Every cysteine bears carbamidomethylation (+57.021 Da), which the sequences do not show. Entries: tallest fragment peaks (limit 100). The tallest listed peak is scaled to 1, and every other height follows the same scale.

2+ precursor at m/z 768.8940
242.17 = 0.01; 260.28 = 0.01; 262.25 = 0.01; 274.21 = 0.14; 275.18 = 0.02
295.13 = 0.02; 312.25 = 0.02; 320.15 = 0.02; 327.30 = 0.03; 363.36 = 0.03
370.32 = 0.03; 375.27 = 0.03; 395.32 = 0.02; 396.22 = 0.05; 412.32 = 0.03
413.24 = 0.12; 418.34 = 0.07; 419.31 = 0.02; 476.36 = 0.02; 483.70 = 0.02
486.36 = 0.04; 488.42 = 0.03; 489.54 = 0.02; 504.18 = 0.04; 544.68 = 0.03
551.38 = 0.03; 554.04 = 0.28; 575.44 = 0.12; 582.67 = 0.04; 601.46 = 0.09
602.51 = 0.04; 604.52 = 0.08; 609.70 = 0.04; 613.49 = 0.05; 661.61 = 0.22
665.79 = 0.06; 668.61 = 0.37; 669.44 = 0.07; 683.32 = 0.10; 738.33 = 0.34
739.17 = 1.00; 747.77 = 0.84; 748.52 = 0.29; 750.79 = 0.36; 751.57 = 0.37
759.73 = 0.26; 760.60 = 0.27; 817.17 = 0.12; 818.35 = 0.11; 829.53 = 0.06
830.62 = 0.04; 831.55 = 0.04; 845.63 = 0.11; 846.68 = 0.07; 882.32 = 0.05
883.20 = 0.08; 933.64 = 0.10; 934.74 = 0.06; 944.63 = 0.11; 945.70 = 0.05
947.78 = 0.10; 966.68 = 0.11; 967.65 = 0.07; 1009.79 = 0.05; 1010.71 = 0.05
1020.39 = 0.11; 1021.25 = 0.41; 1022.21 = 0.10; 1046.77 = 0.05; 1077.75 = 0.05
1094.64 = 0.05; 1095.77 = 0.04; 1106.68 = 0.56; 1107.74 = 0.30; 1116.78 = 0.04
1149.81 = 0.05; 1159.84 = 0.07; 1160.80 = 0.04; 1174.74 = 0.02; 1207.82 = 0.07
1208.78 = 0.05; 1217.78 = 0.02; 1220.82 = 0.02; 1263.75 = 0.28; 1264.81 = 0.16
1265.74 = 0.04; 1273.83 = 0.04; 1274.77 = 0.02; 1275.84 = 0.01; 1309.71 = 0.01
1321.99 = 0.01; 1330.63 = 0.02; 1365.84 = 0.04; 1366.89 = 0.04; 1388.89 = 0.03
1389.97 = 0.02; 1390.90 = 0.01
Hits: {"[+43.0058]-QGTTPPIWHLTDK": "very likely, 90%"}
Elemental formula: C69H105N19O21
Calculated monoisotopic mass: 1535.7732 Da
Cleavages seen: 8 of 12
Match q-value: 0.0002
Protein: Double-stranded RNA-specific adenosine deaminase (ADAR, P55265)
Protein positions: 346-358
Taxon: Homo sapiens
Residues whose order the peaks leave open: G2-T3, P5-I7, D12-K13
Peak labels: {"262.25": "y2", "363.36": "y3", "476.36": "y4", "613.49": "y5", "1106.68": "y9", "554.04": "y9++", "604.52": "y10++", "1365.84": "y12", "683.32": "y12++", "738.33": "b7", "1174.74": "b10", "312.25": "b3-H2O", "413.24": "b4-H2O", "759.73": "precursor-H2O++", "1107.74": "y9 isotope", "1366.89": "y12 isotope"}

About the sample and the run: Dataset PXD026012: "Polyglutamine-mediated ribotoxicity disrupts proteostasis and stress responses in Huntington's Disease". Species in the dataset: Homo sapiens and Mus musculus. Polysome or detergent-resistant aggregate proteins precipitated with methanol-chloroform, reduced, alkylated and trypsin digested in urea. Peptides were separated by nanoLC on a C18 EASY-Spray column and analysed by data-dependent MS/MS on a Q Exactive Plus or Orbitrap Elite. Proteins were digested with trypsin. Fragment m/z values are accurate only to about 0.5.